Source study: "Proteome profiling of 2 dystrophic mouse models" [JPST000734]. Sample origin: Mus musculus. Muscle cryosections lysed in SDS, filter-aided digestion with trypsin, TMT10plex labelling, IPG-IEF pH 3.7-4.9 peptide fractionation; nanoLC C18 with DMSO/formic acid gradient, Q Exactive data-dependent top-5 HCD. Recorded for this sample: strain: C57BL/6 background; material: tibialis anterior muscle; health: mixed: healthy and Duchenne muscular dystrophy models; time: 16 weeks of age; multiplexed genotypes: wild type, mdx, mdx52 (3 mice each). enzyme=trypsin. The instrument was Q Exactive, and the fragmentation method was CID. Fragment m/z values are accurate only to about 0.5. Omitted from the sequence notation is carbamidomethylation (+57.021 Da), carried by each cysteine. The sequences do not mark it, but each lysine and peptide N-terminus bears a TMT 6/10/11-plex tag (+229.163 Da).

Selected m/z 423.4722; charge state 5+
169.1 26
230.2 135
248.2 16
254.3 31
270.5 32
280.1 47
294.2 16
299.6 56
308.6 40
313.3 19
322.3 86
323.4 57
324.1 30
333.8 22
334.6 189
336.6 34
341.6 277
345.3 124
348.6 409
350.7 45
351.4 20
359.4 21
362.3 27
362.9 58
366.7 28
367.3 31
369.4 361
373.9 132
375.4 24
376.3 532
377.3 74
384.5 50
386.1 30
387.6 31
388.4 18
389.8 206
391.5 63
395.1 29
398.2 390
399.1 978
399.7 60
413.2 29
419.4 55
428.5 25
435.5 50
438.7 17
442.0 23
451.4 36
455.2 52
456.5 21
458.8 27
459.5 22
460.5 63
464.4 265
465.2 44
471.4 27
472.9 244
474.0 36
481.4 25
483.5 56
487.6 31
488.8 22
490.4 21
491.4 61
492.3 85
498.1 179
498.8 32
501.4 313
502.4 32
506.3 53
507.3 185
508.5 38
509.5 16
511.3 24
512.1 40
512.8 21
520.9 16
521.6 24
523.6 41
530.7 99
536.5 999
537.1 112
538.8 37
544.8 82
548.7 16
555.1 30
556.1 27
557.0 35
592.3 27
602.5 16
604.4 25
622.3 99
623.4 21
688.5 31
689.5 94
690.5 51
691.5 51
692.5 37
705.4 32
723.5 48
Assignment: KLHKPVTDMK
Probability: 0.98
Mods: only the fixed ones | Elemental formula: C85[13C]16H173N19[15N]4O22S | Calculated mass: 2112.3264 Da | Precursor mass error: -0.9 ppm | Explained intensity: 27% | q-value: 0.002
Annotation: y1 376.3, y1 13C 377.3, b6+++ 464.4, b7+++ 498.1, y2 507.3, y2 13C 508.5, b8+++ 536.5, y3 622.3, y3 13C 623.4, y4 723.5